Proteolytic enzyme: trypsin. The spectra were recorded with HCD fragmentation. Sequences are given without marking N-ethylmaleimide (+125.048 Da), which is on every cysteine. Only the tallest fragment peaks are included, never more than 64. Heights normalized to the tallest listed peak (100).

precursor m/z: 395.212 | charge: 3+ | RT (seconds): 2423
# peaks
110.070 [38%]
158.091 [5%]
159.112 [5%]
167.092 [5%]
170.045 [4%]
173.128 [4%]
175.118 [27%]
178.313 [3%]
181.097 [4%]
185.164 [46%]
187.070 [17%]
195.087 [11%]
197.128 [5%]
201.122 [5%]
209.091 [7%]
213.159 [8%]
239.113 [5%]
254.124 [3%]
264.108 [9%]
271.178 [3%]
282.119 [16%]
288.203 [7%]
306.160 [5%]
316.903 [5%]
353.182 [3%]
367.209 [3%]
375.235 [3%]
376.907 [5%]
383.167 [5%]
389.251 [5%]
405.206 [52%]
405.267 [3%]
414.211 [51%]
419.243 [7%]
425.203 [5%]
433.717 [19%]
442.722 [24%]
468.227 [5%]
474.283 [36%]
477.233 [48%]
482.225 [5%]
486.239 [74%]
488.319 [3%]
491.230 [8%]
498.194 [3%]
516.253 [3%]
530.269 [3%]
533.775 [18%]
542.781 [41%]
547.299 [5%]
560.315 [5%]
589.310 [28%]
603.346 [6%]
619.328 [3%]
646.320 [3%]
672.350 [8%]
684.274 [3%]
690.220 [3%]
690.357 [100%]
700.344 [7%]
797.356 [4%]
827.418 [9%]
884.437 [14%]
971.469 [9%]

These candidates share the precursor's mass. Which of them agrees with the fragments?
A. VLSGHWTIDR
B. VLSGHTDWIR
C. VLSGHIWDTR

B
The number of matched b and y ions is 10 for A, 13 for B and 10 for C.

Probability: 99%
Peak annotations:
| m/z | ion |
|---|---|
| 110.070 | imm. H |
| 158.091 | y1-NH3 |
| 167.092 | internal GH-CO |
| 173.128 | internal LS-CO |
| 175.118 | y1 |
| 185.164 | a2 |
| 195.087 | internal GH |
| 201.122 | internal LS |
| 213.159 | b2 |
| 239.113 | internal HT |
| 264.108 | internal SGH-H2O |
| 271.178 | y2-NH3 |
| 282.119 | internal SGH |
| 288.203 | y2 |
| 383.167 | internal SGHT |
| 405.206 | y6-H2O 2+ |
| 414.211 | y6 2+ |
| 433.717 | y7-H2O 2+ |
| 442.722 | y7 2+ |
| 474.283 | y3 |
| 477.233 | y8-H2O 2+ |
| 486.239 | y8 2+ |
| 533.775 | y9-H2O 2+ |
| 542.781 | y9 2+ |
| 589.310 | y4 |
| 672.350 | y5-H2O |
| 690.357 | y5 |
| 827.418 | y6 |
| 884.437 | y7 |
| 971.469 | y8 |